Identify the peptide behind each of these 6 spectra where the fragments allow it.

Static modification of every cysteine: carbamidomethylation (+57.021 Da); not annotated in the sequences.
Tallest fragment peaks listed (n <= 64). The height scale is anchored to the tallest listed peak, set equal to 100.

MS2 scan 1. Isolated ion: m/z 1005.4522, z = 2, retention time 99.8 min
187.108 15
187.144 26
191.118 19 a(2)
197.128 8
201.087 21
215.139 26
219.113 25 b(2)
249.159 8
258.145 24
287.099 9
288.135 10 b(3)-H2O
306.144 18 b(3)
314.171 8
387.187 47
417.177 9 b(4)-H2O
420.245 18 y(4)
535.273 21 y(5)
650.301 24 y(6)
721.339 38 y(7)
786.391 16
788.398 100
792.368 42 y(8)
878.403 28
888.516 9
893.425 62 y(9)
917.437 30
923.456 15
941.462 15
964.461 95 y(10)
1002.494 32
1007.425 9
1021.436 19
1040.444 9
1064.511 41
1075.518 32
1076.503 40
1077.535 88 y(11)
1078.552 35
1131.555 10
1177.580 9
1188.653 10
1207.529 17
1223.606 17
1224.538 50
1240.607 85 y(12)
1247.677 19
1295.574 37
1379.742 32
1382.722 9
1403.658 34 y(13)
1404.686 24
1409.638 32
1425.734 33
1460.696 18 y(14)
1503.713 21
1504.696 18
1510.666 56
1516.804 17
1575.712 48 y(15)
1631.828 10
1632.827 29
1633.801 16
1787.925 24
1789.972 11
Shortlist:
1) AFSEN[Deamidated]GYYLATAADDSSVK	0.99
Formula: C88H128N20O34
Mass error: -0.2 ppm
Protein match: Pre-mRNA-processing factor 19 (PRPF19, Q9UMS4)
Observed mass: 2008.890 Da
Order not fixed by the main ion series: A1-F2, S16-K19

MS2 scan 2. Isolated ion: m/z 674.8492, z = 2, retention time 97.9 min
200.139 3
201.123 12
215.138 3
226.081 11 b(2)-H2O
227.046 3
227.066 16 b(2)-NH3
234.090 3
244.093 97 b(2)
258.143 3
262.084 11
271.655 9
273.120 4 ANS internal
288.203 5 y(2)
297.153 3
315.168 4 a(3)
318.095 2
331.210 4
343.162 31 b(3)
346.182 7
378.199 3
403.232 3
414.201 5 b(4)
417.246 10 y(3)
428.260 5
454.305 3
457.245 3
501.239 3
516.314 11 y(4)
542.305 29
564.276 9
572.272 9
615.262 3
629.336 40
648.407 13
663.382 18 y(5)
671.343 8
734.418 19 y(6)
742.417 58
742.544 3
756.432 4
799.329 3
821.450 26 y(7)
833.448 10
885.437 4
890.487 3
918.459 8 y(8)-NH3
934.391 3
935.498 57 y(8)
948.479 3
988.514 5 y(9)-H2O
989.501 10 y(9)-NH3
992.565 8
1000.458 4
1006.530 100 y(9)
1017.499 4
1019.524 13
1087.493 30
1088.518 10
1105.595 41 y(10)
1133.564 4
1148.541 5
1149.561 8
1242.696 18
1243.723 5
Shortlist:
1) DQVANSAFVERL	0.99
Formula: C58H93N17O20
Mass error: +4.1 ppm
Protein match: Heat shock protein HSP 90-alpha (HSP90AA1, P07900)
Observed mass: 1347.684 Da
Order not fixed by the main ion series: D1-Q2, R11-L12
Probable second peptide in the scan: TCSDDVVDYFK, 2+, precursor 674.79. Ions: b(2) = 262.084 | y(3) = 457.245 | y(4) = 572.272 | y(5) = 671.343 | y(7) = 885.437 | y(8) = 1000.458 | y(9) = 1087.493

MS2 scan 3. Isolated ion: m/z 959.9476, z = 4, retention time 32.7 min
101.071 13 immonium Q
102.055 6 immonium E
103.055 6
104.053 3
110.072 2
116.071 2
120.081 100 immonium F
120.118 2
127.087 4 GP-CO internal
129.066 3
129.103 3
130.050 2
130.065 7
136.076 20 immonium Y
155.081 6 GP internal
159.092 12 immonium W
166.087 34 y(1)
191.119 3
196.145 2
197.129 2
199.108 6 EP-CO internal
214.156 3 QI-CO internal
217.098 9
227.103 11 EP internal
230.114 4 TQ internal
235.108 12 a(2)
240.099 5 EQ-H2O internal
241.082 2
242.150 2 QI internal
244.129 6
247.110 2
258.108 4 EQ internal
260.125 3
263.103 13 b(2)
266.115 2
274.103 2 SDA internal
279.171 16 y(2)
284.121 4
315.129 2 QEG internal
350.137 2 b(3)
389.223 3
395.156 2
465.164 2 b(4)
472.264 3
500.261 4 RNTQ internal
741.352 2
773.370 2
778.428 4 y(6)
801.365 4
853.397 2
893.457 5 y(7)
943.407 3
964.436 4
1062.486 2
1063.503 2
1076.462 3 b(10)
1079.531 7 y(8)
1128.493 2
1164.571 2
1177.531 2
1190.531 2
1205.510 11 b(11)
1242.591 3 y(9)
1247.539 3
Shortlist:
1) FDSDAASPREEPRAPWIEQEGPEYWDRNTQIF	0.90
Formula: C171H242N46O56
Mass error: +2.9 ppm
Observed mass: 3835.761 Da
Order not fixed by the main ion series: F1-D2, A5-E10, P12-E23, R27-Q30

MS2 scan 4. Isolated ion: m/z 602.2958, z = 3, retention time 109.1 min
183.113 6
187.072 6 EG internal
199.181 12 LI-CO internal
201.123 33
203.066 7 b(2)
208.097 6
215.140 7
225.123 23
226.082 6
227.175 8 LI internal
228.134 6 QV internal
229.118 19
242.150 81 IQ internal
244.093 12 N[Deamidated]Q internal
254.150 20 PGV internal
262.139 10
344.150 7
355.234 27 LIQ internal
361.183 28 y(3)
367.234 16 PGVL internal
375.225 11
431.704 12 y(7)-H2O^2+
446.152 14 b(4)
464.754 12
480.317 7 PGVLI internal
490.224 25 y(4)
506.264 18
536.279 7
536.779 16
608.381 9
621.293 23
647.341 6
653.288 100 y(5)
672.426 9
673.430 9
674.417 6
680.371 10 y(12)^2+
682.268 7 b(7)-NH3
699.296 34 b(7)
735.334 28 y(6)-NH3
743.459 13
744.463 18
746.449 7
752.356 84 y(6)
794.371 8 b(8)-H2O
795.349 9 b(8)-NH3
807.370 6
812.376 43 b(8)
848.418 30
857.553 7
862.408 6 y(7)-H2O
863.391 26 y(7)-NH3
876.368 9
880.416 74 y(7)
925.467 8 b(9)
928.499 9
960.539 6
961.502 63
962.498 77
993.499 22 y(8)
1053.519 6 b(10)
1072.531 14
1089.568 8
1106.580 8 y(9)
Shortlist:
1) SDN[Deamidated]QPGVLIQVYEGER	0.60
2) SDNQ[Deamidated]PGVLIQVYEGER	0.40
These differ only in where the modification sits.
Observed mass: 1803.866 Da

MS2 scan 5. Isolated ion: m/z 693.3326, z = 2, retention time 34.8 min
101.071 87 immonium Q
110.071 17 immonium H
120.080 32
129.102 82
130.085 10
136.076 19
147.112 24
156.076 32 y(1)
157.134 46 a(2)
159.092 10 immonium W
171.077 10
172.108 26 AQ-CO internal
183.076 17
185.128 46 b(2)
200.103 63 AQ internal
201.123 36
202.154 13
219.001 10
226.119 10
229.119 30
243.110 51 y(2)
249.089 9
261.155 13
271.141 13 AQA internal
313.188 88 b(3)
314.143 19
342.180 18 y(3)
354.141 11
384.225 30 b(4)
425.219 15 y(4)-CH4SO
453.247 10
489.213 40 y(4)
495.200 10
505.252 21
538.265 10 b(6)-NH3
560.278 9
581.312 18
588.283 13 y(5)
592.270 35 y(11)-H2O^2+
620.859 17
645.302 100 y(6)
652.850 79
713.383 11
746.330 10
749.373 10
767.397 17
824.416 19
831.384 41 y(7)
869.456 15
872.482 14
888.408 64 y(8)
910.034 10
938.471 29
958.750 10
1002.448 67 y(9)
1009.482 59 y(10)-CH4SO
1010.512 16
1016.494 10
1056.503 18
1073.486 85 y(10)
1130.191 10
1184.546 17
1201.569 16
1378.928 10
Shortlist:
1) LAQANGWGVM[Oxidation]VSH	0.99
Formula: C60H92N18O18S
Mass error: -3.7 ppm
Protein match: Alpha-enolase (ENO1, P06733)
Observed mass: 1384.651 Da
Order not fixed by the main ion series: L1-A2

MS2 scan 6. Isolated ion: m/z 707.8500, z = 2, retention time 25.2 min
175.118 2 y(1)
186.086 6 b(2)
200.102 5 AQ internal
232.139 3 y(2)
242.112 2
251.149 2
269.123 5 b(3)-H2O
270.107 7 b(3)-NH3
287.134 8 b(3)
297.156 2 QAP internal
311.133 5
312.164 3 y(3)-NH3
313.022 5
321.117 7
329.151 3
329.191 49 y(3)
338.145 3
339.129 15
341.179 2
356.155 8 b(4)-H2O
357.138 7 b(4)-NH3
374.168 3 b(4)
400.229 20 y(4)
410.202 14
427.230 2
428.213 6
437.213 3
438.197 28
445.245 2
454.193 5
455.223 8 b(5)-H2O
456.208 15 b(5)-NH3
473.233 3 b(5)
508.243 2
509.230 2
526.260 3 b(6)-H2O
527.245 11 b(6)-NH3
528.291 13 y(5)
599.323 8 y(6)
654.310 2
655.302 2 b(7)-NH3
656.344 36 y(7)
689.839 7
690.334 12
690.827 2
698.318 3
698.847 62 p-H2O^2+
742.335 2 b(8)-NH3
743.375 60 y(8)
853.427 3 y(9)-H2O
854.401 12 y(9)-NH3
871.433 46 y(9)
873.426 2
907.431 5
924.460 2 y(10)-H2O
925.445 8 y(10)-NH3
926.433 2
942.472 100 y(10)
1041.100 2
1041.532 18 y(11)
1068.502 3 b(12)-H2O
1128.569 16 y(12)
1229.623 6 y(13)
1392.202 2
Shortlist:
1) QGTSVAQSGAQAPGR	0.99
Formula: C56H95N21O22
Mass error: -7.5 ppm
Protein match: DNA-binding protein REPIN1 (REPIN1, Q9BWE0)
Observed mass: 1413.685 Da
Order not fixed by the main ion series: Q1-G2

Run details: Sample origin: Homo sapiens. Fragmentation mode: HCD.